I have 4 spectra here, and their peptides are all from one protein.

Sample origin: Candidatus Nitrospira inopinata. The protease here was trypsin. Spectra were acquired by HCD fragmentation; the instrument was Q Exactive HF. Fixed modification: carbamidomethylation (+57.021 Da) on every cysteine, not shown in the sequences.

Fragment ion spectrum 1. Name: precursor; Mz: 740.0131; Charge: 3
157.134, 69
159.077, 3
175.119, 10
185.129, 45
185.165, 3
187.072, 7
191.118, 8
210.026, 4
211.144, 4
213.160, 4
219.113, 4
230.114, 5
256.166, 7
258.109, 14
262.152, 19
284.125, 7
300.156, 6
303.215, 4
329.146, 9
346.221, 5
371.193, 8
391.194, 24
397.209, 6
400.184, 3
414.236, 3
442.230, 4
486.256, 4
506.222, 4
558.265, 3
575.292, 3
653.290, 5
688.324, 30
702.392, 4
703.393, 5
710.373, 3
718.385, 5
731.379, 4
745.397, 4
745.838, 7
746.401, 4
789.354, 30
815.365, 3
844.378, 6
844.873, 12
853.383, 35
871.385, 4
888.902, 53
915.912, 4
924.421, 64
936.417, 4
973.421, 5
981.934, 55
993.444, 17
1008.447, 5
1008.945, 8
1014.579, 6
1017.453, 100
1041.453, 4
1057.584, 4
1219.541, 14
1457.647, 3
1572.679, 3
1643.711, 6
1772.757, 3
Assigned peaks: y18^2 1017.453 | a2 157.134 | y16^2 924.421 | y17^2 981.934 | y15^2 888.902 | b2 185.129 | y14^2 853.383 | y13^2 789.354 | y11^2 688.324 | y3 391.194 | y2 262.152 | y8 993.444 | ADA internal 258.109 | y10 1219.541 | y14-NH3^2 844.873 | y1 175.119 | ADAA internal 329.146 | b4 371.193 | y18-NH3^2 1008.945 | y12^2 745.838 | b3 256.166 | PEG internal 284.125 | AD internal 187.072 | LAD internal 300.156 | y14-H2O^2 844.378 | y17-NH3^2 973.421 | y5 653.290 | y18-H2O^2 1008.447 | b5 442.230 | y4 506.222 | y16-NH3^2 915.912 | y7 936.417 | a5 414.236 | AD-CO internal 159.077
Possible identities:
1) ALADAAQSDRPEGPWFDESR	confident, 99%

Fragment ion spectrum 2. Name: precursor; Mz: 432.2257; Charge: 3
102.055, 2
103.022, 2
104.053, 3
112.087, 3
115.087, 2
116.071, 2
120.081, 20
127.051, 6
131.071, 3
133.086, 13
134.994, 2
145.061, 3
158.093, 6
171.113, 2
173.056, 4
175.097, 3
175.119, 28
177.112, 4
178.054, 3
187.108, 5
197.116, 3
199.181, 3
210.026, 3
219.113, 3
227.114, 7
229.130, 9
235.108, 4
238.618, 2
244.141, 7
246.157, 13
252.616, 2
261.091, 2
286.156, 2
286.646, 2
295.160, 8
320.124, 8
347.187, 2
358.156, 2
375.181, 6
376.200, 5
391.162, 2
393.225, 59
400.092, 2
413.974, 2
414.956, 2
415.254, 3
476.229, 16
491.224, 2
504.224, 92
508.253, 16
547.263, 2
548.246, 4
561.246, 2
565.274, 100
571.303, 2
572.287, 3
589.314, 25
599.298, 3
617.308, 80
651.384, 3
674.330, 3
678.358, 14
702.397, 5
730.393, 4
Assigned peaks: y5 565.274 | b4 504.224 | b5 617.308 | y3 393.225 | y1 175.119 | a5 589.314 | imm. F 120.081 | a4 476.229 | y4 508.253 | y6 678.358 | y2 246.157 | y2-NH3 229.130 | GDF internal 320.124 | b2 244.141 | b2-NH3 227.114 | y1-NH3 158.093 | b3 375.181 | a6 702.397 | y3-NH3 376.200 | GD internal 173.056 | b6 730.393 | y5-NH3 548.246 | GD-CO internal 145.061 | imm. M 104.053 | b5-H2O 599.298 | y3^2 197.116 | imm. R-NH3 112.087 | FA internal 219.113 | b4^2 252.616 | y5-H2O 547.263 | ME internal 261.091 | a3 347.187 | LG internal 171.113 | imm. E 102.055 | b3-NH3 358.156 | GDFA internal 391.162 | y4-NH3 491.224
Possible identities:
1) SRMELLGDFAR	confident, 99%

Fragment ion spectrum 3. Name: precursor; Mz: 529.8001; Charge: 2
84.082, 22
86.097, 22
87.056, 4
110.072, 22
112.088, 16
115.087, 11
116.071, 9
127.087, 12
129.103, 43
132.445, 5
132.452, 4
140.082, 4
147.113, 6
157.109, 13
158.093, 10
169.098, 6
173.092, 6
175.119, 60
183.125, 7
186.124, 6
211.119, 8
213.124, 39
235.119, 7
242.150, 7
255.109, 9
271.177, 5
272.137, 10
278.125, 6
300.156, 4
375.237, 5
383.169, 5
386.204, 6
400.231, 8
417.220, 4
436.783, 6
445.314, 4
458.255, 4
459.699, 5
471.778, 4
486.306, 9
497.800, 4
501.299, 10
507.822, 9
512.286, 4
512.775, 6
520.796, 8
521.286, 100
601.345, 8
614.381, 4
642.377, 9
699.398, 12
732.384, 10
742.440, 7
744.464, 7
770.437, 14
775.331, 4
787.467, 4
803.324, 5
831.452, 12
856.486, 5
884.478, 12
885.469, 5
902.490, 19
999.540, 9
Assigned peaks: prec-NH3^2 521.286 | y1 175.119 | imm. L/I 86.097 | y9 902.490 | imm. R-NH3 112.088 | b8 770.437 | y1-H2O 157.109 | b7 699.398 | b9 884.478 | y8 831.452 | y7 732.384 | y2-NH3 272.137 | y1-NH3 158.093 | b6 642.377 | y6 601.345 | b2-NH3 211.119 | prec-H2O^2 520.796 | ALG internal 242.150 | a8 742.440 | a9 856.486 | y9-NH3 885.469 | a6 614.381 | b4 458.255 | y4 417.220 | imm. N 87.056
Possible identities:
1) RAVMALGANR	confident, 99%

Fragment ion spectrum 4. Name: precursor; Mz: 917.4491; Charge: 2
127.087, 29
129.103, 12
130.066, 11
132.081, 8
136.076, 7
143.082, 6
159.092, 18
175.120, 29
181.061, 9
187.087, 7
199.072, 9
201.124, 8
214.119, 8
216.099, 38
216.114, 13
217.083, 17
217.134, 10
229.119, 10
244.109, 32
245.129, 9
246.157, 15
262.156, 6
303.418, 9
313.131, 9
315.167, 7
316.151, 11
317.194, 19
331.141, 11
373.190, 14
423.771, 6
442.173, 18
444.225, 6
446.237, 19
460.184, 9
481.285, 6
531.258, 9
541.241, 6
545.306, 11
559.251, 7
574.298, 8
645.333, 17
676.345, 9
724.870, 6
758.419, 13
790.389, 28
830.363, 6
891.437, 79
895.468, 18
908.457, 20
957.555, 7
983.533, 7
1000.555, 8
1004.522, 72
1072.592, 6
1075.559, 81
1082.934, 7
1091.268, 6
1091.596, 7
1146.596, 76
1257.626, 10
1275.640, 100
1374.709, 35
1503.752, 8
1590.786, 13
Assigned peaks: y12 1275.640 | y10 1075.559 | y8 891.437 | y11 1146.596 | y9 1004.522 | TN internal 216.099 | y13 1374.709 | b2 244.109 | y1 175.120 | y7 790.389 | y3 317.194 | y4 446.237 | b4-H2O 442.173 | imm. W 159.092 | SE internal 217.083 | y2 246.157 | a2 216.114 | y15 1590.786 | SEV internal 316.151 | y5 545.306 | b3 331.141 | y12-H2O 1257.626 | EV internal 229.119 | y6 676.345 | SE-H2O internal 199.072 | b4 460.184 | a5 531.258 | b3-H2O 313.131 | EV-CO internal 201.124 | y14 1503.752 | b5 559.251 | AA internal 143.082 | b5-H2O 541.241 | b8 830.363
Possible identities:
1) GWSEVEAALTNMVEAAR	confident, 99%

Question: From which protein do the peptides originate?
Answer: 5-methyltetrahydropteroyltriglutamate--homocysteine methyltransferase (metE, A0A0S4KPR4).

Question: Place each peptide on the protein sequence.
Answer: RAVMALGANR (315-324), ALADAAQSDRPEGPWFDESR (366-385), SRMELLGDFAR (679-689), GWSEVEAALTNMVEAAR (742-758).

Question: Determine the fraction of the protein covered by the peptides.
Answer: Covered residues: 58/769 (8%).